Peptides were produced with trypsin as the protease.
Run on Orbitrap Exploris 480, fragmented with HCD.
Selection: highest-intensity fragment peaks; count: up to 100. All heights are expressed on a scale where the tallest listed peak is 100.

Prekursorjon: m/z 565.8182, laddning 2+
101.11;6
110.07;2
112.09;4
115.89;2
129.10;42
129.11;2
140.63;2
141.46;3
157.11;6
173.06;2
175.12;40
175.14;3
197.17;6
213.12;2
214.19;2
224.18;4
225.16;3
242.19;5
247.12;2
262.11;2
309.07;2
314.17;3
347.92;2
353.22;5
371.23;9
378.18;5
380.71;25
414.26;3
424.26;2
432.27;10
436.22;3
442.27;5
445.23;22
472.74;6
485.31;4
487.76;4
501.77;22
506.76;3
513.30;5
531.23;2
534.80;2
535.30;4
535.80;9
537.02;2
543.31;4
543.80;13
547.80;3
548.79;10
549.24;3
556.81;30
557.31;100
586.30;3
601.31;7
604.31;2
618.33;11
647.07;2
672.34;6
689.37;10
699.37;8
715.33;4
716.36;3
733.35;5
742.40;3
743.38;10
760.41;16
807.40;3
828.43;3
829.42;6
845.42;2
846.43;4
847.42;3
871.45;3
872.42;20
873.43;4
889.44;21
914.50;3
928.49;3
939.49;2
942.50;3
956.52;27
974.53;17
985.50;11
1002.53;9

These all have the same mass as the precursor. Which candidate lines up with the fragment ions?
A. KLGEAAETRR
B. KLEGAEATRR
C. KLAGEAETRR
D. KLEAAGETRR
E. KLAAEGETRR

KLEAAGETRR, candidate D.

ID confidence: 99%
Peaks accounted for: y1 175.12 | y3 432.27 | y5 618.33 | y6 689.37 | y7 760.41 | y7^2 380.71 | y8 889.44 | y8^2 445.23 | y9 1002.53 | y9^2 501.77 | b2 242.19 | b3 371.23 | b4 442.27 | b5 513.30 | b7 699.37 | b9 956.52 | y1-H2O 157.11 | y5-NH3 601.31 | y6-NH3 672.34 | y7-H2O 742.40 | y7-NH3 743.38 | y8-H2O 871.45 | y8-NH3 872.42 | y8-H2O^2 436.22 | y9-NH3 985.50 | b2-H2O 224.18 | b2-NH3 225.16 | b3-H2O 353.22 | b4-H2O 424.26 | b9-NH3 939.49 | a1 101.11 | a2 214.19 | a5 485.31 | precursor-H2O^2 556.81 | precursor-NH3^2 557.31 | LEA internal 314.17 | imm(R-NH3) 112.09 | imm(R) 129.11